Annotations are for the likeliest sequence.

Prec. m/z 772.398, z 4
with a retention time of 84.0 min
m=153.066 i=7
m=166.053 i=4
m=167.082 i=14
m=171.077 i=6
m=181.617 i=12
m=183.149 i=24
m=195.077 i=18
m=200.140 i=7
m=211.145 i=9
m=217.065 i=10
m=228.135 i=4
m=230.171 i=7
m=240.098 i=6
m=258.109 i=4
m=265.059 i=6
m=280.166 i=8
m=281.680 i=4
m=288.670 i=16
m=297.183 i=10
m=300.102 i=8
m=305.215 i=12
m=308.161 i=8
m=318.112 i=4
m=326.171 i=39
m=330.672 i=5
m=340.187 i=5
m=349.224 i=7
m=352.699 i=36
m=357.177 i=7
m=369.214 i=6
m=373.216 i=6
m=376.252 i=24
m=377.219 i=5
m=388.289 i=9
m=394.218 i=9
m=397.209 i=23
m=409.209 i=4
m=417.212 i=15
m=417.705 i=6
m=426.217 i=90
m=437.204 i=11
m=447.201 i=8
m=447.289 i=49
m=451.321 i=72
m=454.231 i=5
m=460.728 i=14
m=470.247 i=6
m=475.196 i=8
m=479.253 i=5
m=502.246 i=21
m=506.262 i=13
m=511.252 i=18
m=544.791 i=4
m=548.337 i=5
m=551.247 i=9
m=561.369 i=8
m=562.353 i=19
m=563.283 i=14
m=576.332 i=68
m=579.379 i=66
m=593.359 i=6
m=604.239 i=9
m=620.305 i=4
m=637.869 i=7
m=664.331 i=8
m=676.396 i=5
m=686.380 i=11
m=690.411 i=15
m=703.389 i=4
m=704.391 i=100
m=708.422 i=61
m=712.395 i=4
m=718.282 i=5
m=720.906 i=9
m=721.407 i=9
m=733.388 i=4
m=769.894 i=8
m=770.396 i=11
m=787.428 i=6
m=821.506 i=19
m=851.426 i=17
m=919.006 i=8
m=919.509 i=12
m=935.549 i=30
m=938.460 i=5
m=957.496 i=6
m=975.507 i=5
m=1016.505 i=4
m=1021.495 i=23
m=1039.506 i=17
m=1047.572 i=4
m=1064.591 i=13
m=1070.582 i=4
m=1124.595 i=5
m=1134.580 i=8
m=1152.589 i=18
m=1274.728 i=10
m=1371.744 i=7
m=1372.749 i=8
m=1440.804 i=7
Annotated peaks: 451.321: y1 +K[TMTpro] | 579.379: y2 +Q | 708.422: y3 +E | 821.506: y4 +L | 935.549: y5 +N | 1064.591: y6 +E | 1274.728: y8 +PL | 637.869: y8++ | 769.894: y10++ +PS[Phospho] | 376.252: b1 +[TMTpro]-A | 447.289: b2 +A | 576.332: b3 +E | 704.391: b4 +Q | 851.426: b5 +M[Oxidation] | 938.460: b6 +S | 1039.506: b7 +T | 1152.589: b8 +L | 561.369: y2-H2O | 562.353: y2-NH3 | 281.680: y2-NH3++ | 690.411: y3-H2O | 1047.572: y6-NH3 | 1440.804: y10-H3PO4 | 720.906: y10-H3PO4++ | 919.006: y14-H3PO4++ | 686.380: b4-H2O | 787.428: b5-CH4SO | 975.507: b7-CH4SO | 1021.495: b7-H2O | 1134.580: b8-H2O | 548.337: a3 | 676.396: a4 | 1124.595: a8 | 183.149: int(LP-CO) | 200.140: int(NL-CO) | 211.145: int(LP) | 228.135: int(NL) | 240.098: int(EQ-H2O) | 258.109: int(EQ) | 265.059: int(PS[Phospho]) | 326.171: int(PID) | 340.187: int(PLE) | 357.177: int(LEN) | 397.209: int(PIDA) | 454.231: int(PLEN) | 475.196: int(PS[Phospho]PL) | 604.239: int(PS[Phospho]PLE) | 718.282: int(PS[Phospho]PLEN) | 305.215: tag ion | 721.407: y10-H3PO4++ 13C | 770.396: y10++ 13C | 919.509: y14-H3PO4++ 13C
Sequences that fit:
* [TMTpro]-AAEQM[Oxidation]STLPIDAPS[Phospho]PLENLEQK[TMTpro]	firm
Formula: C118[13C]14H219N28[15N]4O47PS | Calculated monoisotopic mass: 3085.5540 Da | Explained intensity: 64% | Cleavages seen: 16 of 21 | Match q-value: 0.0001 | Observed mass: 3085.563 Da | Residues the ladder does not order: P9-A12, P13-S14, P15-L16

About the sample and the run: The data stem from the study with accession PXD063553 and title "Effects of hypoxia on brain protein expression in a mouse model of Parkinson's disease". Sample: Mus musculus. Enzyme: trypsin. Ion dissociation was performed by HCD.